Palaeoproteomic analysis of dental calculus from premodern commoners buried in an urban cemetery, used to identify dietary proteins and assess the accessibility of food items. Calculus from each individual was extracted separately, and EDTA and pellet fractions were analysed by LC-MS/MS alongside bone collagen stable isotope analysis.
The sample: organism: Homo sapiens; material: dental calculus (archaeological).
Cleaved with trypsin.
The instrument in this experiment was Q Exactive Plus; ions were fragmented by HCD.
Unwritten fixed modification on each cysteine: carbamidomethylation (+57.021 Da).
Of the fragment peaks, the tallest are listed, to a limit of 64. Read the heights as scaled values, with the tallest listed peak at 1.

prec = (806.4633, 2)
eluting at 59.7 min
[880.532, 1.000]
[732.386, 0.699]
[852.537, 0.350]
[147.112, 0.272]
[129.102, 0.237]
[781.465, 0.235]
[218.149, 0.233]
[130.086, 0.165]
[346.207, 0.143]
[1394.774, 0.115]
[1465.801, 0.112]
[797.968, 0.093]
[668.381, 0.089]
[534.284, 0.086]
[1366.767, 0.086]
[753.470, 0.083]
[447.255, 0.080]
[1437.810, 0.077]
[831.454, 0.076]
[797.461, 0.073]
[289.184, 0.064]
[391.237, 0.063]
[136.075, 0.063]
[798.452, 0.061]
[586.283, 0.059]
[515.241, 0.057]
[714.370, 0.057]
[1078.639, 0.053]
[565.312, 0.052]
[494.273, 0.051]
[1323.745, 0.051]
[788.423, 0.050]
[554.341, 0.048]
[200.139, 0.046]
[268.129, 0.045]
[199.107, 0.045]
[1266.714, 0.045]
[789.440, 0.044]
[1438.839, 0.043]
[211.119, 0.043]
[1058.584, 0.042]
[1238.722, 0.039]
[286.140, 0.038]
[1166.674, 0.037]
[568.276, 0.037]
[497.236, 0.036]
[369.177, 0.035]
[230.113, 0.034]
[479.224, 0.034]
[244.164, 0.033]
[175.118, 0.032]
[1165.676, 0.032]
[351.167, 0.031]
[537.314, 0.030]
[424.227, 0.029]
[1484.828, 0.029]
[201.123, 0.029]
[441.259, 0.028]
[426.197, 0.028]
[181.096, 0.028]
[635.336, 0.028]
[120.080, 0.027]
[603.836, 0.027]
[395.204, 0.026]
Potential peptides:
1) ARAAAINLVPTSTGAAK (65%)
2) ARAAALNIVPTSTGAAK (35%)
I/L variants: identical fragment masses.
Matched peaks (first sequence):
- y1-H2O, 129.10
- y1-NH3, 130.09
- y1, 147.11
- int. PT-H2O, 181.10
- int. PT, 199.11
- y2-H2O, 200.14
- y2-NH3, 201.12
- b2-NH3, 211.12
- y2, 218.15
- int. TGA, 230.11
- int. PTS-H2O, 268.13
- int. PTS, 286.14
- y3, 289.18
- y4, 346.21
- b8(2+), 391.24
- b5-NH3, 424.23
- b5, 441.26
- y5, 447.26
- int. PTSTGA, 515.24
- y6, 534.28
- b6-NH3, 537.31
- b6, 554.34
- y7, 635.34
- b7, 668.38
- y8-H2O, 714.37
- y8, 732.39
- a8, 753.47
- b8, 781.47
- p-H2O(2+), 797.46
- p-H2O(2+) iso1, 797.97
- y9, 831.45
- a9, 852.54
- b9, 880.53
- y11, 1058.58
- b11, 1078.64
- b12, 1165.68
- b12 iso1, 1166.67
- a13, 1238.72
- b13, 1266.71
- b14, 1323.75
- y15-H2O, 1366.77
- b15, 1394.77
- a16, 1437.81
- b16, 1465.80